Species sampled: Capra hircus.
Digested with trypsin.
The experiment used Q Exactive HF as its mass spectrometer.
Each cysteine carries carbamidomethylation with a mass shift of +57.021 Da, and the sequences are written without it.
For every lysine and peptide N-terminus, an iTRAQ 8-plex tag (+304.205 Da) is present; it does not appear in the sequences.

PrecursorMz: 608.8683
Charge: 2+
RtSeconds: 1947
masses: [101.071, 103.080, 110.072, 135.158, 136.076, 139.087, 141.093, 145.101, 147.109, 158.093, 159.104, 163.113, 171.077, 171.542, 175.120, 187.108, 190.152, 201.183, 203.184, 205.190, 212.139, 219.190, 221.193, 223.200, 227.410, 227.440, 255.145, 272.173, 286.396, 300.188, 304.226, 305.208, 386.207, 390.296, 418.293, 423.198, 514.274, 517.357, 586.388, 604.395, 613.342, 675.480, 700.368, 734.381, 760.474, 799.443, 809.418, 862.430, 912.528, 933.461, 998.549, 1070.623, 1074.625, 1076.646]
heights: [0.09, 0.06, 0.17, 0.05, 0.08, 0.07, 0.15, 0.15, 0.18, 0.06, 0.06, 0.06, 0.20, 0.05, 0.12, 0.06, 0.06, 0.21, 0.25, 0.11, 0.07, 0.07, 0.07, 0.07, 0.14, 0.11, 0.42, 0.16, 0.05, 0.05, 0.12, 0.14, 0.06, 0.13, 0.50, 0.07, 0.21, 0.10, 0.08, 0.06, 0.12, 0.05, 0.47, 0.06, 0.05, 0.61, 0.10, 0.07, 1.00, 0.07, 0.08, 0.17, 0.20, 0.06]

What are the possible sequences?
LVSVGGQPR, probability 99%

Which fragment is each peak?
101.071 = imm. Q, 158.093 = y1-NH3, 175.120 = y1, 255.145 = y2-NH3, 272.173 = y2, 390.296 = a1, 418.293 = b1, 514.274 = y5, 517.357 = b2, 586.388 = b3-H2O, 604.395 = b3, 613.342 = y6, 700.368 = y7, 760.474 = b5, 799.443 = y8